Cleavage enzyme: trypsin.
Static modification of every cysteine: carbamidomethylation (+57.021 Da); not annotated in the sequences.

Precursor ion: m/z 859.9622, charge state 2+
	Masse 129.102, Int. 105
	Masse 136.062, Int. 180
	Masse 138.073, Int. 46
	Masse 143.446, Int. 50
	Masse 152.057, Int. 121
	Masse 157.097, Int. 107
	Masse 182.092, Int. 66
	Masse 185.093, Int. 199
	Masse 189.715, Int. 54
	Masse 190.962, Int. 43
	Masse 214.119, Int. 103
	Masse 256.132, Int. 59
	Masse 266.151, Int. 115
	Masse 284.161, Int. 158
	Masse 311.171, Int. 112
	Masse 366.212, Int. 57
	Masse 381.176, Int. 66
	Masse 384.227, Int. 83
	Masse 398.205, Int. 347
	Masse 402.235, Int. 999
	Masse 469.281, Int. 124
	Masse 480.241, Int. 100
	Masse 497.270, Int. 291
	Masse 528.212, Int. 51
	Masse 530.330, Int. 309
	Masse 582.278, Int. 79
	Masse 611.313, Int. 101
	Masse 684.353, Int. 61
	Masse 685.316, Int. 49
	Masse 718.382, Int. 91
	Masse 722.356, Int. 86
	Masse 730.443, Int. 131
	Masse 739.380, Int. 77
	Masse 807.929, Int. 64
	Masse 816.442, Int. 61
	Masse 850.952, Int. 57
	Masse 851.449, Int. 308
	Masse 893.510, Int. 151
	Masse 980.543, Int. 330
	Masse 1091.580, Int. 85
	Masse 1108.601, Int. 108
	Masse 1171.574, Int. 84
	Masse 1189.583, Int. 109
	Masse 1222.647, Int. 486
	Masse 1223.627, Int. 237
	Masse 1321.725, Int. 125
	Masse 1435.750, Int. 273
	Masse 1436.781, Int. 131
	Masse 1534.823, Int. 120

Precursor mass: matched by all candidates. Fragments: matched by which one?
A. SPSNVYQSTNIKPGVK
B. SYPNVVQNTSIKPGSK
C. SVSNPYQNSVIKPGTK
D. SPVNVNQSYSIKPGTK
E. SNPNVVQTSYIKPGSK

It is D, SPVNVNQSYSIKPGTK.

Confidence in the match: 0.90
Marked peaks:
y(4): 402.235
y(11): 1222.647
b(4): 398.205
y(9): 980.543
y(5): 530.330
prec-NH3^2: 851.449
b(5): 497.270
y(13): 1435.750
b(2): 185.093
b(3): 284.161
y(8): 893.510
y(7): 730.443
y(12): 1321.725
y(14): 1534.823
b(3)-H2O: 266.151
internal-PVN: 311.171
b(11): 1189.583
y(10): 1108.601
a(2): 157.097
y(1)-H2O: 129.102
internal-VN: 214.119
b(6): 611.313
b(5)-NH3: 480.241
y(13)^2: 718.382
b(7)-NH3: 722.356
y(10)-NH3: 1091.580
b(11)-H2O: 1171.574
y(4)-H2O: 384.227
b(7): 739.380
b(4)-NH3: 381.176
y(15)-NH3^2: 807.929
y(15)^2: 816.442
prec-H2O^2: 850.952